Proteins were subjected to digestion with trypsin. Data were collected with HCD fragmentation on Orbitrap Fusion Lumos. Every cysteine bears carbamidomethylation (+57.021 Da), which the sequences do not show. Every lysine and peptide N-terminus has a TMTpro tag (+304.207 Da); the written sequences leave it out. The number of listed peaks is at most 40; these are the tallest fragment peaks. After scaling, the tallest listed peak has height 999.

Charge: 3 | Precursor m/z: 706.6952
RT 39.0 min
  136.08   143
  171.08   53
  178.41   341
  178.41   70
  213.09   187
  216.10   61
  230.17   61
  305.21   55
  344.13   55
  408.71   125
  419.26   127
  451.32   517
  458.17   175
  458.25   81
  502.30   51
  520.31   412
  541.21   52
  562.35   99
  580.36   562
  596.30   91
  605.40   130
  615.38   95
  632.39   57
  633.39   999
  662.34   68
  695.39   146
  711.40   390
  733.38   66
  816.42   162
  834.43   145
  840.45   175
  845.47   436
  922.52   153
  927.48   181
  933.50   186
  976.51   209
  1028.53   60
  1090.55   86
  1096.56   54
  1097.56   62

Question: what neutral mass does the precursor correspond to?
The value is 2117.064 Da, the product of (m/z − 1.00728) and 3.

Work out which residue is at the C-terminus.
Lysine, K.

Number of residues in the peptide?
13 residues.

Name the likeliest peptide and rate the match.
- NTLPDMNTSEMEK (confidence 99%)

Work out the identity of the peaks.
m/z 213.09: internal PD
m/z 216.10: internal NT
m/z 305.21: tag ion
m/z 344.13: internal PDM
m/z 419.26: b1
m/z 451.32: y1
m/z 458.17: internal PDMN
m/z 502.30: b2-H2O
m/z 520.31: b2
m/z 562.35: y2-H2O
m/z 580.36: y2
m/z 605.40: a3
m/z 615.38: b3-H2O
m/z 633.39: b3
m/z 711.40: y3
m/z 840.45: y4
m/z 845.47: b5
m/z 927.48: y5
m/z 976.51: b6
m/z 1028.53: y6
m/z 1090.55: b7

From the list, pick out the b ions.
b1, b2, b3, b5, b6 and b7.

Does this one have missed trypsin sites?
Missed cleavages: none.